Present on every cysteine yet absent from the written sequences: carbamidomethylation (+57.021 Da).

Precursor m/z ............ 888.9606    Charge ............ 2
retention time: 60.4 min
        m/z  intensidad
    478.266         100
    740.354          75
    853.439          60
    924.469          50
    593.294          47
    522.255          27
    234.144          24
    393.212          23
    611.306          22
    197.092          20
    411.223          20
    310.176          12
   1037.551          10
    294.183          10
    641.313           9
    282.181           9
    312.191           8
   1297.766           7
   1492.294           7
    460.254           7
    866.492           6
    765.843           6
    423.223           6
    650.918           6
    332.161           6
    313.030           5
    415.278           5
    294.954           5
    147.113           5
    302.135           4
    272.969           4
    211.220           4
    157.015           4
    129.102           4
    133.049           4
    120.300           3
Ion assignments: y1 147.11 | y2 234.14 | y4 478.27 | y5 593.29 | b2 197.09 | b3 310.18 | b4 411.22 | b6 611.31 | b7 740.35 | b8 853.44 | b9 924.47 | b10 1037.55 | y1-18 129.10 | y4-18 460.25 | b4-18 393.21 | b5-18 522.26 | a3 282.18 | int PLT-18 294.18 | int TEA 302.14 | int PLT 312.19 | int PFS 332.16 | int PLTEAE 641.31
Candidate sequences:
1. (+42.01)-GPLTEAELALFDPFSK	confident
Modifications: acetylation on the N-terminus; Formula: C83H125N17O26; Monoisotopic mass: 1775.8982 Da; Bonds covered: 12 of 15; From protein: Sorting nexin-15 (SNX15, Q9NRS6); Position in protein: 205-220; Taxon: Homo sapiens; Residues whose order the peaks leave open: G1-P2, E5-A6, P13-F14

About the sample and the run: Taxonomy: Homo sapiens. Proteins were digested with trypsin. Fragmentation type: HCD.